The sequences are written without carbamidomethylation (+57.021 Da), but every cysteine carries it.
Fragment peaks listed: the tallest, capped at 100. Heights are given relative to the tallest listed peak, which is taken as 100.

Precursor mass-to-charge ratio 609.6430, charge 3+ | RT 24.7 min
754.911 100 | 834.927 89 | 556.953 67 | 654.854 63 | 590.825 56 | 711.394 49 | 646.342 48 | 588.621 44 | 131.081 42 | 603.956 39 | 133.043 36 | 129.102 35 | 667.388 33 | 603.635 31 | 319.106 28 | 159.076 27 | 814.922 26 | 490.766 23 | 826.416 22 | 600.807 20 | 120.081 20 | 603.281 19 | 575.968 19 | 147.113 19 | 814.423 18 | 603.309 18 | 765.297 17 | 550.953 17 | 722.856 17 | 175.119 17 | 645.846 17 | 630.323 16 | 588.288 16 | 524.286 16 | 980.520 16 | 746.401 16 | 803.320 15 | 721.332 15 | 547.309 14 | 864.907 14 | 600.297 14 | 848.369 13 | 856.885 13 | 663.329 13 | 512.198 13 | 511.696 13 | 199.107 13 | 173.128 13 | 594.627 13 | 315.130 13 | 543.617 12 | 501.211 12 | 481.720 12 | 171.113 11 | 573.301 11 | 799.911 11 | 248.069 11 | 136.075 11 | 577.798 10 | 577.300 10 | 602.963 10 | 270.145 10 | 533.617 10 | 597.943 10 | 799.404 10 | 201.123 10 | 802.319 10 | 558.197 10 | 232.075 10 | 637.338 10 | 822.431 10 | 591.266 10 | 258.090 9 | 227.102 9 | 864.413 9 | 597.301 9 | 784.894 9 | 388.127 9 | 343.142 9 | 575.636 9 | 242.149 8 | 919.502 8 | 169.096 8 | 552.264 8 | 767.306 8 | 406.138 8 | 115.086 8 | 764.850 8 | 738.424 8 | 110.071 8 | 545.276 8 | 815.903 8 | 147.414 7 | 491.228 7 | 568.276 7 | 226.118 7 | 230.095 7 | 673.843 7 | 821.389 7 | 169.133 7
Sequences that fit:
1. SACSLQSLGNAAPHAKSK (confidence 0.99)
Chemical formula: C75H127N25O26S
Explained intensity: 52%
Bonds covered: 10 of 17
Order not shown by the fragments: S1-A2, G9-A11, P13-S17
Explained peaks: 110.071 is imm. H; 129.102 is y1-H2O; 131.081 is a2; 133.043 is imm. C(cam); 147.113 is y1; 159.076 is b2; 169.096 is internal-AP; 171.113 is internal-LG; 173.128 is internal-SL-CO; 201.123 is internal-SL; 232.075 is internal-AC; 242.149 is internal-LQ; 248.069 is internal-CS; 319.106 is b3; 388.127 is b4-H2O; 406.138 is b4; 490.766 is y10 2+; 501.211 is b5-H2O; 547.309 is y11 2+; 556.953 is y16 3+; 590.825 is y12 2+; 603.635 is parent-H2O 3+; 645.846 is y13-H2O 2+; 646.342 is y13-NH3 2+; 654.854 is y13 2+; 667.388 is y6; 711.394 is y14 2+; 738.424 is y7; 746.401 is y15-NH3 2+; 754.911 is y15 2+; 826.416 is y16-NH3 2+; 834.927 is y16 2+; 980.520 is y10

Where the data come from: Experimental condition: run type: standard. MS2 fragmentation method: HCD. Sample: chemically synthesised peptides.